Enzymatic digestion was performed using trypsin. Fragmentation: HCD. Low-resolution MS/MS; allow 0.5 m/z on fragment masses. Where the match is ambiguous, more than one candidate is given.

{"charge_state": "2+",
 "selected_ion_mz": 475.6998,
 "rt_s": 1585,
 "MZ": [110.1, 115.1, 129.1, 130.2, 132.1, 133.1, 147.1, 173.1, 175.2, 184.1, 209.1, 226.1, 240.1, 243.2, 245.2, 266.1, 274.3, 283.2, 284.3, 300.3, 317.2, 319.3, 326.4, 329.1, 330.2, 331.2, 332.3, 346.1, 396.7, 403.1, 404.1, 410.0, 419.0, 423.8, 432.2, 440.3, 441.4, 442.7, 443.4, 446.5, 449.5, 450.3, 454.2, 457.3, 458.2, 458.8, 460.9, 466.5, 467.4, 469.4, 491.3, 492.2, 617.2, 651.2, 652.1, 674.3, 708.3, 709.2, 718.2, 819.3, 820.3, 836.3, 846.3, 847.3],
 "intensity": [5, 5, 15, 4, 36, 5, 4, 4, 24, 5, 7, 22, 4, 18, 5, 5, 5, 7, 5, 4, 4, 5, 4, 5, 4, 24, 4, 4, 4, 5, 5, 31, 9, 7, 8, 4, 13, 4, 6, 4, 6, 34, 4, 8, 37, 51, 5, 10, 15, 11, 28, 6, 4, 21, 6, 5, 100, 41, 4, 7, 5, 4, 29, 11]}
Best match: NQGC[+57.0215]C[+57.0215]GVR
Estimated confidence: almost certain
Other possibilities: none close
PTMs: carbamidomethylation on C4 and carbamidomethylation on C5
Elemental formula: C34H59N15O13S2
Monoisotopic mass: 949.3858 Da
Error: -0.8 ppm
Bond coverage: 7 of 7
Precursor neutral mass: 949.385 Da
Order not shown by the fragments: none
Matched peaks: 175.2 is y1+; 226.1 is b2-NH3+; 243.2 is b2+; 274.3 is y2+; 283.2 is b3-NH3+; 300.3 is b3+; 331.2 is y3+; 419.0 is y7++; 432.2 is a4+; 466.5 is prec-H2O++; 491.3 is y4+; 492.2 is y4+ isotope; 651.2 is y5+; 652.1 is y5+ isotope; 708.3 is y6+; 709.2 is y6+ isotope; 819.3 is y7-NH3+; 836.3 is y7+